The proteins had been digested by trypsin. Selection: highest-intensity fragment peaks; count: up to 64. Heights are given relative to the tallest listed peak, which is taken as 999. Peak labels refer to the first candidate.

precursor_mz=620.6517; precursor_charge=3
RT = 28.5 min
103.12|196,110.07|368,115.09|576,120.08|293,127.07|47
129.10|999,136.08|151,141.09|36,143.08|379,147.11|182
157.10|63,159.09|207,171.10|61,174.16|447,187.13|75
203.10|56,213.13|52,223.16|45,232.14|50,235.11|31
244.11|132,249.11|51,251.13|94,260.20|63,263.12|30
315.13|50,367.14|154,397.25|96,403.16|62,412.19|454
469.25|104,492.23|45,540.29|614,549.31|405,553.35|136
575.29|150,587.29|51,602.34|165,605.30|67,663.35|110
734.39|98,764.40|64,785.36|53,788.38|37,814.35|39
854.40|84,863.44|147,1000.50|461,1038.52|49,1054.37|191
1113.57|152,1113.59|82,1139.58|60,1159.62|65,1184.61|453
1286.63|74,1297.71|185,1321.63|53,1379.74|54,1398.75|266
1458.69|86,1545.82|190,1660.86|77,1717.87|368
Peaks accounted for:
* 260.20 = y2 +IK
* 663.35 = y5 +EHH
* 734.39 = y6 +A
* 863.44 = y7 +E
* 1000.50 = y8 +H
* 1113.59 = y9 +I
* 1184.61 = y10 +A
* 1297.71 = y11 +I
* 1398.75 = y12 +T
* 1545.82 = y13 +F
* 1660.86 = y14 +D
* 1717.87 = y15 +G
* 143.08 = b2 +AA
* 315.13 = b4 +GD
* 764.40 = y13-H2O 2+
* 115.09 = a2
* 110.07 = H immonium
* 120.08 = F immonium
Best hit: AAGDFTIAIHEAEHHIK, probability 0.99
Formula: C83H126N24O25
Theoretical neutral mass: 1858.9326 Da
Share of listed intensity explained: 39%
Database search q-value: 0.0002
Order not fixed by the main ion series: E13-H15, I16-K17